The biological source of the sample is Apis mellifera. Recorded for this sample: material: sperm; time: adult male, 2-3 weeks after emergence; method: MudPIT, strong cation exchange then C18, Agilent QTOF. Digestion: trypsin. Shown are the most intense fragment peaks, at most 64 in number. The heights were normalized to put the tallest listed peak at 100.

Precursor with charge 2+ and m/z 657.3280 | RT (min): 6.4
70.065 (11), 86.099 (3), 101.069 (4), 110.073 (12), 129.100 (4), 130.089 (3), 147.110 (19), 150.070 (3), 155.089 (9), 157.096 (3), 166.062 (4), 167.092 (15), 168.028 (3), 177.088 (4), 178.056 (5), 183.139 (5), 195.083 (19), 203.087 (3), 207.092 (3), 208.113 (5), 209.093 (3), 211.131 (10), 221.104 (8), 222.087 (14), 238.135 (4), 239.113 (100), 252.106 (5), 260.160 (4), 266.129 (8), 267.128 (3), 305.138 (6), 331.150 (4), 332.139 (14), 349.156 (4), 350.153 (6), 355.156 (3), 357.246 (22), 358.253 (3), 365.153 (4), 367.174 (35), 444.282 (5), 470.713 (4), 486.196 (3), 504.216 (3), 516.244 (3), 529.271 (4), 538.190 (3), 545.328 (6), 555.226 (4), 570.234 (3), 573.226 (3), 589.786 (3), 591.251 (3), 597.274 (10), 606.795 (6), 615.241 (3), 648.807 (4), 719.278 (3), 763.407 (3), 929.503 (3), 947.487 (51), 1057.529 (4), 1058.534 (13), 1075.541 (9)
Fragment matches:
147.11	y1 +K
357.25	y3 +PI
444.28	y4 +S
545.33	y5 +T
763.41	y7 +SM
947.49	y9 +PS
1075.54	y10 +Q
606.80	y11++ +H
239.11	b2 +TH
367.17	b3 +Q
129.10	y1-H2O
130.09	y1-NH3
929.50	y9-H2O
1057.53	y10-H2O
1058.53	y10-NH3
529.27	y10-H2O++
221.10	b2-H2O
349.16	b3-H2O
350.15	b3-NH3
648.81	p-NH3++
504.22	int. PSSMT
591.25	int. PSSMTS
70.07	immonium P
86.10	immonium L/I
101.07	immonium Q
110.07	immonium H
358.25	y3 iso1
Peptide candidates:
1. THQPSSMTSPIK (99%)
PTMs: none
Formula: C55H92N16O19S
Theoretical neutral mass: 1312.6445 Da
Backbone bonds with an ion: 8 of 11